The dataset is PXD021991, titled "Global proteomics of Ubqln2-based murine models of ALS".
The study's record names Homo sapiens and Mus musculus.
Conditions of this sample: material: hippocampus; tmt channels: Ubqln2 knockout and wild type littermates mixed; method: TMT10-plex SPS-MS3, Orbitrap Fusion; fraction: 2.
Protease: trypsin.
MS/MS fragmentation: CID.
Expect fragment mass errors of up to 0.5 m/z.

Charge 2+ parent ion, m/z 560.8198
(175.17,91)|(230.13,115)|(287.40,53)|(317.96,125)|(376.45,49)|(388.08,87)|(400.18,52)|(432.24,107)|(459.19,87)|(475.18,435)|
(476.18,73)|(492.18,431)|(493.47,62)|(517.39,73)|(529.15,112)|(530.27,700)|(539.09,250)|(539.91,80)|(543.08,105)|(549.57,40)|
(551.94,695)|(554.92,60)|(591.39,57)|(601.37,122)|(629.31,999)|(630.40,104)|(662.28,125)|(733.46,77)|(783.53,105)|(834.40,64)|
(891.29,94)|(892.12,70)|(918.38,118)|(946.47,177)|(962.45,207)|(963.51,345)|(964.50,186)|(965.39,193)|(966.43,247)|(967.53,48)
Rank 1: [TMT6plex]-GTAAVPGYR (prob. 99%)
Chemical formula: C47[13C]4H82N13[15N]O14
Calculated mass: 1119.6239 Da
Precursor error: +1.0 ppm
Explained intensity: 61%
From protein: KH domain-containing, RNA-binding, signal transduction-associated protein 2 (Khdrbs2, Q9WU01)
Precursor neutral mass: 1119.625 Da
Order not fixed by the main ion series: P6-G7
Marked peaks:
(175.17,91) <y1>|(230.13,115) <none>|(287.40,53) <none>|(317.96,125) <none>|(376.45,49) <none>|(388.08,87) <b2>|(400.18,52) <none>|(432.24,107) <none>|(459.19,87) <b3>|(475.18,435) <y4-NH3>|
(476.18,73) <y4-NH3+i>|(492.18,431) <y4>|(493.47,62) <none>|(517.39,73) <none>|(529.15,112) <none>|(530.27,700) <b4>|(539.09,250) <none>|(539.91,80) <none>|(543.08,105) <none>|(549.57,40) <none>|
(551.94,695) <p-H2O²⁺>|(554.92,60) <none>|(591.39,57) <y5>|(601.37,122) <a5>|(629.31,999) <b5>|(630.40,104) <b5+i>|(662.28,125) <y6>|(733.46,77) <y7>|(783.53,105) <b7>|(834.40,64) <y8>|
(891.29,94) <none>|(892.12,70) <none>|(918.38,118) <none>|(946.47,177) <b8>|(962.45,207) <none>|(963.51,345) <none>|(964.50,186) <none>|(965.39,193) <none>|(966.43,247) <none>|(967.53,48) <none>